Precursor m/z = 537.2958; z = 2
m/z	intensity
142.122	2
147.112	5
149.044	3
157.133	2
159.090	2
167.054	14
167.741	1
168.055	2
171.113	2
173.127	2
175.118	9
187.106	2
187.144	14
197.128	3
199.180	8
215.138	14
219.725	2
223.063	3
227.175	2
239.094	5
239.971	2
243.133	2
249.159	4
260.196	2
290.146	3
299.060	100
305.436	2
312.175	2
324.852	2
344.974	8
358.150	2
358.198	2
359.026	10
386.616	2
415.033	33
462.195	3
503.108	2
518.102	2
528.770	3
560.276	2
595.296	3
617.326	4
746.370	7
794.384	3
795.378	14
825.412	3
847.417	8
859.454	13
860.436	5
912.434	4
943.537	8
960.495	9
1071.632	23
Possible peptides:
#1 LTLEENQVK (prob. 99%)
Calculated monoisotopic mass: 1072.5764 Da
Intensity explained: 18%
Bonds covered: 5 of 8
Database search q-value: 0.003
Observed mass: 1072.577 Da
Order not fixed by the main ion series: E5-V8
Assignments:
y1+: 147.11
a2+: 187.14
b2-H2O+: 197.13
b2+: 215.14
y5+: 617.33
y6+: 746.37
y7+: 859.45
y8+: 960.50

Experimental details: Biological source: Homo sapiens. Recorded for this sample: strain: HCT116; material: cells; treatment: doxorubicin and biotin; dose: doxorubicin 1 µM; biotin 50 µM; time: 24 h; medium: McCoy's 5A with dialyzed FBS; extract: streptavidin enrichment of biotinylated proteins. The enzyme used for digestion was trypsin. The experiment used Q Exactive as its mass spectrometer. Fragment m/z values are singly charged equivalents where a charge could be assigned, and as recorded otherwise.